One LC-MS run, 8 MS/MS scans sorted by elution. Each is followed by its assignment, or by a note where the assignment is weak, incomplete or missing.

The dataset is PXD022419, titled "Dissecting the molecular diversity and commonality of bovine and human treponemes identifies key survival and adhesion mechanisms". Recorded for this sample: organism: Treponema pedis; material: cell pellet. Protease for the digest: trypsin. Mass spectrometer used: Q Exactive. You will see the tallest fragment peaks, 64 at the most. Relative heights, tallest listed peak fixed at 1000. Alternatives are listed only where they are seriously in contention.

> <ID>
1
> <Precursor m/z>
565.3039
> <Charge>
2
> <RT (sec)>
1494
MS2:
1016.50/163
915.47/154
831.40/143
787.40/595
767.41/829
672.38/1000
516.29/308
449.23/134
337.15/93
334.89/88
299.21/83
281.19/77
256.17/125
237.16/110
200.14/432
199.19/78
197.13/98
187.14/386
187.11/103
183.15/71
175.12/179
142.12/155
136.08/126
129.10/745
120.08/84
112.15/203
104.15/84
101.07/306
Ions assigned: y6 = 672.38; y7 = 787.40; a2 = 187.14; y4 = 516.29; imm(Q) = 101.07; y1 = 175.12; y9 = 1016.50; y8 = 915.47; y8-18(2+) = 449.23; b2-18 = 197.13
Rank 1: LTQDGVNNIR (prob. 99%)

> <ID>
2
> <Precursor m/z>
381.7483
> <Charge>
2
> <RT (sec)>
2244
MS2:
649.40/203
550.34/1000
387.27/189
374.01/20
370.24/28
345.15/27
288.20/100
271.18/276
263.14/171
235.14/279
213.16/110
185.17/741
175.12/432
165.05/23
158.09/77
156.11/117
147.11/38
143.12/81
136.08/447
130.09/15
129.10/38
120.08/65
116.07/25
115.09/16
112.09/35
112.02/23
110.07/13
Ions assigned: none
Rank 1: no peptide assigned

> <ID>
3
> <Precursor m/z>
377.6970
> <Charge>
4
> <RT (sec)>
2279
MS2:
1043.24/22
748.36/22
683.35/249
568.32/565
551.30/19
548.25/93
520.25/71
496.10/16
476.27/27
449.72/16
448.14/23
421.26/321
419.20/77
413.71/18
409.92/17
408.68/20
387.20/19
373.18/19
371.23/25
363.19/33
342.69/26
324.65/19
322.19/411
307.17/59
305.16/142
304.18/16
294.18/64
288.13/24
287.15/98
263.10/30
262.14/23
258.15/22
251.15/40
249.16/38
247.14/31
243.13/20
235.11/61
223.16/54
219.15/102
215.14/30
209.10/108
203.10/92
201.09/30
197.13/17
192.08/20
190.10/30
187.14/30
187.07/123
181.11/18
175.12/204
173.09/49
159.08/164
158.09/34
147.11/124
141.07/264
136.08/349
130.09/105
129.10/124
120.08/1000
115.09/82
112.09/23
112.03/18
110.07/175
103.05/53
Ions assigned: imm(F) = 120.08; IAH internal = 322.19; imm(Y) = 136.08; imm(H) = 110.07; y1-18 = 129.10; y1 = 147.11; y1-17 = 130.09; b2-17 = 287.15; b4 = 548.25; b3 = 419.20; a4 = 520.25; y5(2+) = 307.17; y3-18(2+) = 173.09; y3 = 363.19; y4 = 476.27; y6(2+) = 342.69; imm(R-17) = 112.09; y2 = 262.14; b2 = 304.18
Rank 1: FRDEYIAHITDK (prob. 90%)

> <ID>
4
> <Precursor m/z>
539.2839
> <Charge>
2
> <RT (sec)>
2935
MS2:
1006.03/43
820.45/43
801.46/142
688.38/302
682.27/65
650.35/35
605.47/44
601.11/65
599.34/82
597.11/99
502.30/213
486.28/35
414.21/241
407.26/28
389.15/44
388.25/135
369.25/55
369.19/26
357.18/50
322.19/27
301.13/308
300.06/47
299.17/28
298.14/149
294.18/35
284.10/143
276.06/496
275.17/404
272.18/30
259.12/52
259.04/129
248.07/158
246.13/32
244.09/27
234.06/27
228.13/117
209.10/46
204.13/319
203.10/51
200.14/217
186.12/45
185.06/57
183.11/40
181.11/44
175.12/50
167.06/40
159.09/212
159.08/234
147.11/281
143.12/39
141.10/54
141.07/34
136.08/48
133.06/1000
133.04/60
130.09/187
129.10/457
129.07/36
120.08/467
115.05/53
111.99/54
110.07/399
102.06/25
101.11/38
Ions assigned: imm(F) = 120.08; y1-18 = 129.10; y2 = 275.17; y1 = 147.11; y1-17 = 130.09; y3 = 388.25; b3 = 357.18; y7 = 820.45; imm(K) = 101.11; imm(E) = 102.06
Rank 1: QEVFDAIQK (prob. 55%)
Probable second peptide in the scan: DC[+57.0215]LWNIAGK, 2+, precursor 538.77. Ions: y2 = 204.13; b2 = 276.06; b3 = 389.15; y5 = 502.30; y6 = 688.38; y7 = 801.46

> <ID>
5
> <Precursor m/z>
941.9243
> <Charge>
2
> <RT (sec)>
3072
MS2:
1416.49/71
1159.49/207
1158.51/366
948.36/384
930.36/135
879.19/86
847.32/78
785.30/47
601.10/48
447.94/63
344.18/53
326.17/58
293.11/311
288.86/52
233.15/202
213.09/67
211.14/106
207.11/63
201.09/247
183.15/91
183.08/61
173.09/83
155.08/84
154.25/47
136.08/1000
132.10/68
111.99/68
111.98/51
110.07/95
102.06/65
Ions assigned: none
Rank 1: unknown

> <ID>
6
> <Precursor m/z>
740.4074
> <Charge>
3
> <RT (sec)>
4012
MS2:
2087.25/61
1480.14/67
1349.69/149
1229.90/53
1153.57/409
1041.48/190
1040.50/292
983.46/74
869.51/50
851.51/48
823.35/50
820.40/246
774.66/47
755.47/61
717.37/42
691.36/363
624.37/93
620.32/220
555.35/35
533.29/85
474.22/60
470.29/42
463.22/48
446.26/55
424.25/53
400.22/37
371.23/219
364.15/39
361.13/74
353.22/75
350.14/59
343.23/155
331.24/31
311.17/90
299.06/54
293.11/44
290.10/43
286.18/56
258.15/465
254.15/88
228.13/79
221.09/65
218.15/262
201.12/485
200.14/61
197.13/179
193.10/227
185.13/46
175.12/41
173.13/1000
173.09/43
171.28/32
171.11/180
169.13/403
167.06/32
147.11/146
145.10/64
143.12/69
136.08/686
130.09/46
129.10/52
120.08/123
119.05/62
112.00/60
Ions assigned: a2 = 173.13; imm(Y) = 136.08; b2 = 201.12; b3 = 258.15; y11 = 1153.57; PV-28 internal = 169.13; y7 = 691.36; y10 = 1040.50; y2 = 218.15; y8 = 820.40; GY-28 internal = 193.10; y6 = 620.32; b4 = 371.23; IG internal = 171.11; PV internal = 197.13; a4 = 343.23; y13 = 1349.69; y1 = 147.11; b7-18 = 624.37; NPV internal = 311.17; y5 = 533.29; LN internal = 228.13; b4-18 = 353.22; ASSD internal = 361.13; y9 = 983.46; IG-28 internal = 143.12; GY internal = 221.09; TA-28 internal = 145.10; b8 = 755.47; y2-18 = 200.14; GYE internal = 350.14; TAL internal = 286.18; y4 = 446.26; LNPV internal = 424.25; y1-18 = 129.10; b9 = 869.51; IGYE internal = 463.22; y1-17 = 130.09; AL internal = 185.13; YE internal = 293.11; TA internal = 173.09; b5 = 470.29; YEA internal = 364.15; TALN internal = 400.22; y3 = 331.24
Rank 1: SIGLVTALNPVIGYEASSDIAK selected as M+1 (prob. 90%)

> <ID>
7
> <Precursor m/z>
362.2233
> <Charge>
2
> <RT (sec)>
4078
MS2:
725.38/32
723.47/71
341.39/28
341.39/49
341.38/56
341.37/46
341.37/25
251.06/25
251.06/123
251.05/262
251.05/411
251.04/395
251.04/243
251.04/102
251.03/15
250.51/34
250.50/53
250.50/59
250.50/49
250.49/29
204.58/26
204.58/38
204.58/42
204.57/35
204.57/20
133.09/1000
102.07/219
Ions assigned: none
Rank 1: no peptide assigned

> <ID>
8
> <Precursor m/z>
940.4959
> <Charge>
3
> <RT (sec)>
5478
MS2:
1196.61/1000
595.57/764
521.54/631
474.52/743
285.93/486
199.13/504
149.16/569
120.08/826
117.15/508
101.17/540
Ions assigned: none
Rank 1: unassigned